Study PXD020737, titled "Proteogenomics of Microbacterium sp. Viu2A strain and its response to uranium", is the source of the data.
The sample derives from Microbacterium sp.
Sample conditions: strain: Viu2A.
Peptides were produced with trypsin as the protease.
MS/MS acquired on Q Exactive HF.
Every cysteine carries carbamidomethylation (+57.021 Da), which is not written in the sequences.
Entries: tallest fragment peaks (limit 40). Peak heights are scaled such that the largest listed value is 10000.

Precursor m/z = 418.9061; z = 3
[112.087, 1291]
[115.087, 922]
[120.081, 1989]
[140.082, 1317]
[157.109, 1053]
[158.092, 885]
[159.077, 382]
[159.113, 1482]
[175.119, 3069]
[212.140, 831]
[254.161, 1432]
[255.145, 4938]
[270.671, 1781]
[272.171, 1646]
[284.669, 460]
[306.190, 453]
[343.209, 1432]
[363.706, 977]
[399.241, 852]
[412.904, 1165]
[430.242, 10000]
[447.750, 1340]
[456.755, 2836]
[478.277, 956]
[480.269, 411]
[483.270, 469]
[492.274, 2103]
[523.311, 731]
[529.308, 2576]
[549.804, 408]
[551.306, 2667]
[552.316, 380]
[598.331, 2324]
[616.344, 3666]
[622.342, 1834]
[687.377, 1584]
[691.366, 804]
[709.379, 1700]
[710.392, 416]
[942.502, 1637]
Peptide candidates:
1. RRPSAASVSAPR (very high, 99%)
Formula: C51H91N21O16
Theoretical neutral mass: 1253.6953 Da
Precursor mass error: +1.0 ppm
Intensity explained: 81%
Bonds covered: 9 of 11
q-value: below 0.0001
Stretches of unproven order: P3-A5
Annotated peaks:
[112.087, 1291] [R-17 immonium]
[115.087, 922] [unassigned]
[120.081, 1989] [unassigned]
[140.082, 1317] [unassigned]
[157.109, 1053] [b2(2+)]
[158.092, 885] [y1-17]
[159.077, 382] [internal-SA]
[159.113, 1482] [unassigned]
[175.119, 3069] [y1]
[212.140, 831] [unassigned]
[254.161, 1432] [y2-18]
[255.145, 4938] [y2-17]
[270.671, 1781] [unassigned]
[272.171, 1646] [y2]
[284.669, 460] [b5(2+)]
[306.190, 453] [unassigned]
[343.209, 1432] [y3]
[363.706, 977] [b7(2+)]
[399.241, 852] [unassigned]
[412.904, 1165] [precursor-18(3+)]
[430.242, 10000] [y4]
[447.750, 1340] [b9-18(2+)]
[456.755, 2836] [b9(2+)]
[478.277, 956] [unassigned]
[480.269, 411] [b4-17]
[483.270, 469] [b10-18(2+)]
[492.274, 2103] [b10(2+)]
[523.311, 731] [unassigned]
[529.308, 2576] [y5]
[549.804, 408] [y11(2+)]
[551.306, 2667] [b5-17]
[552.316, 380] [unassigned]
[598.331, 2324] [y6-18]
[616.344, 3666] [y6]
[622.342, 1834] [b6-17]
[687.377, 1584] [y7]
[691.366, 804] [unassigned]
[709.379, 1700] [b7-17]
[710.392, 416] [unassigned]
[942.502, 1637] [y10]